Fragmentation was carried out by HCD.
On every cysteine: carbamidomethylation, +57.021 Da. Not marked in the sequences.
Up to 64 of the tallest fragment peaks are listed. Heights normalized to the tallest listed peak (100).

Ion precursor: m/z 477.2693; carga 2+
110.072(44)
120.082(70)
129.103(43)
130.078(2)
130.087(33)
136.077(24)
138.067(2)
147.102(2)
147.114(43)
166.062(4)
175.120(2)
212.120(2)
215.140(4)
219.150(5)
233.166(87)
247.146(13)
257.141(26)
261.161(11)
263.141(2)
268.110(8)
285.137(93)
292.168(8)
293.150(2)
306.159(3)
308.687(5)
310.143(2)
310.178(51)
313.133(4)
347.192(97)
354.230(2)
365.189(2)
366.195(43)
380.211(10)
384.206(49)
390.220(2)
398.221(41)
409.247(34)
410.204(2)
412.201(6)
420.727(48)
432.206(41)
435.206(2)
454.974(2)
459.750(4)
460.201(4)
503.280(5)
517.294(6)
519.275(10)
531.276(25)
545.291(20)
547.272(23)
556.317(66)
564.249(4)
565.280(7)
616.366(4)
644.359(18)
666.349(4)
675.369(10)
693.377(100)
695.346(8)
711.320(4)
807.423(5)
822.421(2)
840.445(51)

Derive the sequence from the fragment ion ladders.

The uncharged mass of the precursor at m/z 477.2693 (2+) is 952.524 Da.

y series, read from the C-terminus, beginning at water plus a proton (19.018):
y1 147.114: +128.096 = K
y2 310.178: +163.064 = Y
y3 409.247: +99.069 = V
y4 556.317: +147.070 = F
y5 693.377: +137.060 = H
y6 840.445: +147.068 = F
From: last y ion; to: whole peptide (MH+); difference: 113.09 = L/I

With a proton (1.007) as the starting point, the b ladder from the N-terminus reads:
b2 261.161: +260.154 = possibly F + L/I (order not shown)
b3 398.221: +137.060 = H
b4 545.291: +147.070 = F
b5 644.359: +99.068 = V
b6 807.423: +163.064 = Y
Final b -> MH+ less water: 128.10 = K

Match: IFHFVYK, calculated mass 952.517 Da. These steps cannot tell L from I.

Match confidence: 99%
Assignments:
- 110.072: imm(H)
- 120.082: imm(F)
- 129.103: y1-H2O
- 130.087: y1-NH3
- 136.077: imm(Y)
- 147.114: y1
- 219.150: internal-FV-CO
- 233.166: a2
- 247.146: internal-FV
- 257.141: internal-FH-CO
- 261.161: b2
- 263.141: internal-VY
- 285.137: internal-FH
- 292.168: y2-H2O
- 293.150: y2-NH3
- 310.178: y2
- 347.192: y5²⁺
- 380.211: b3-H2O
- 384.206: internal-HFV
- 398.221: b3
- 409.247: y3
- 420.727: y6²⁺
- 432.206: internal-FHF
- 517.294: a4
- 531.276: internal-FHFV
- 545.291: b4
- 547.272: internal-HFVY
- 556.317: y4
- 616.366: a5
- 644.359: b5
- 693.377: y5
- 807.423: b6
- 840.445: y6